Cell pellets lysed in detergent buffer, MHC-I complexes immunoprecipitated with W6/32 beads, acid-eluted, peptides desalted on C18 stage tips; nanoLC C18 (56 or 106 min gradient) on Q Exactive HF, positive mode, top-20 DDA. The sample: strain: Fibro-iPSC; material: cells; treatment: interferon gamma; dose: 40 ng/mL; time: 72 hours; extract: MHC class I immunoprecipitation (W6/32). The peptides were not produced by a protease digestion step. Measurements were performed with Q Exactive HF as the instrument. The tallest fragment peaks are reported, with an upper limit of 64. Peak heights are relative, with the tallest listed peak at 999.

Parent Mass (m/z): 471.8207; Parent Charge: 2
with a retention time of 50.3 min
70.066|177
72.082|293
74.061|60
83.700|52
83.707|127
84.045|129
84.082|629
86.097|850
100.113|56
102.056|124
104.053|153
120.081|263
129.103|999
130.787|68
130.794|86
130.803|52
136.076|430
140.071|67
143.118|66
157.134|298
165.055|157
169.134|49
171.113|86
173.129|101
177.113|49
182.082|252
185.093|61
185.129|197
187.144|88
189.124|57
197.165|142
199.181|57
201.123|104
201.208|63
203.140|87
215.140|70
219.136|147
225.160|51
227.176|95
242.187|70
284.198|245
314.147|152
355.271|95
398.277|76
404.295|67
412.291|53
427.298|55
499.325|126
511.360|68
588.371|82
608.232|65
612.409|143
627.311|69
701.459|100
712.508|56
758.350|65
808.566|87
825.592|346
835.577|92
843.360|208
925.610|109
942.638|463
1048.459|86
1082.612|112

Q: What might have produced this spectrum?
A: KLLGKVTIA - 0.99

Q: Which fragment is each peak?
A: imm L/I 86.097, imm K-NH3 84.082, precursor+ 942.638, imm V 72.082, y2-H2O+ 185.129, y7+ 701.459, b3+ 355.271, b8-H2O+ 835.577, y2+ 203.140, y6+ 588.371, b2+ 242.187, imm T 74.061, b8++ 427.298, b4+ 412.291, b2-NH3+ 225.160